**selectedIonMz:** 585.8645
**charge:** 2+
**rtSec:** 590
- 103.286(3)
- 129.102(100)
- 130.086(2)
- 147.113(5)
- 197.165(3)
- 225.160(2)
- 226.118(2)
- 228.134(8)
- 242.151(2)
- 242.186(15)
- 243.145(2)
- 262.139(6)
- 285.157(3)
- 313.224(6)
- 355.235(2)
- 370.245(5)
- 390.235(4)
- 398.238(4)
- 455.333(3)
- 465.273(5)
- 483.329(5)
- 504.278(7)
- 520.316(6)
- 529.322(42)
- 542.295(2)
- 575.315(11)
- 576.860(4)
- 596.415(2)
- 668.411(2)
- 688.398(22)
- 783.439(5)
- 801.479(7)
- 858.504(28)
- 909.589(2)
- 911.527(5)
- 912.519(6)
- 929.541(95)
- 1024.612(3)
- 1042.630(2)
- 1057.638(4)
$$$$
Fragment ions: 129.10 [y1-H2O]; 130.09 [y1-NH3]; 147.11 [y1]; 225.16 [b2-NH3]; 242.15 [internal AGI]; 242.19 [b2]; 243.15 [internal NK]; 262.14 [y2]; 313.22 [b3]; 355.24 [internal AGIL]; 370.25 [b4]; 390.24 [y3]; 455.33 [a5]; 465.27 [y9^2]; 483.33 [b5]; 504.28 [y4]; 520.32 [y10-H2O^2]; 529.32 [y10^2]; 575.32 [y5]; 576.86 [p-H2O^2]; 596.42 [b6]; 688.40 [y6]; 801.48 [y7]; 858.50 [y8]; 909.59 [b9]; 911.53 [y9-H2O]; 912.52 [y9-NH3]; 929.54 [y9]; 1024.61 [b10]; 1057.64 [y10]
Best candidate: IKAGILANKDK
Confidence: very strong
Alternatives: n/a
PTMs: none
Elemental formula: C52H95N15O15
Monoisotopic mass: 1169.7132 Da
Share of listed intensity explained: 92%
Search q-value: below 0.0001
Taxon: Akkermansia muciniphila
Observed mass: 1169.714 Da

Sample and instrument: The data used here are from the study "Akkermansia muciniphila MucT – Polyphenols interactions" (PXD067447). organism=Akkermansia muciniphila ATCC BAA-835. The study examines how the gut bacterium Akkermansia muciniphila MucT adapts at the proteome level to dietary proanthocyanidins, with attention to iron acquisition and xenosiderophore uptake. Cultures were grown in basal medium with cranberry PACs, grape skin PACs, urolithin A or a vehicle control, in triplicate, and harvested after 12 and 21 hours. Sample conditions: strain: MucT (ATCC BAA-835); material: cells; medium: basal medium; treatment: vehicle control; time: 21 h. Enzyme used for proteolysis: trypsin. The instrument was Orbitrap Exploris 480, and the fragmentation method was HCD.